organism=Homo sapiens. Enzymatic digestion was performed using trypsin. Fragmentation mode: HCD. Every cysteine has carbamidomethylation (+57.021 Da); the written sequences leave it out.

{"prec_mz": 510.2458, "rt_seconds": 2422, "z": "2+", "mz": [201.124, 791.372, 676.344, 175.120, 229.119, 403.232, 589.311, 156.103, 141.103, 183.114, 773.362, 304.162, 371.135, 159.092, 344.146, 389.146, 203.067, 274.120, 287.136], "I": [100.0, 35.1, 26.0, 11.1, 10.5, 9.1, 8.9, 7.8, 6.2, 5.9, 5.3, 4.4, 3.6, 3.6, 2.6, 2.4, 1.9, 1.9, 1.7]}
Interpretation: DIN[Deamidated]SWVER
Confidence in the match: very high
Elemental formula: C44H66N12O16
Calculated monoisotopic mass: 1018.4720 Da
Precursor mass error: +5.0 ppm
Matched intensity: 92%
Protein: Serpin B10 (SERPINB10, P48595)
Precursor neutral mass: 1018.477 Da
Order not fixed by the main ion series: D1-I2
Fragment ions: y1 (175.120); y2 (304.162); y3 (403.232); y4 (589.311); y5 (676.344); y6 (791.372); b2 (229.119); b3 (344.146); y2-NH3 (287.136); y6-H2O (773.362); a2 (201.124); internal N[Deamidated]S (203.067); internal SW (274.120); internal N[Deamidated]SW-H2O (371.135); internal N[Deamidated]SW (389.146); imm W (159.092)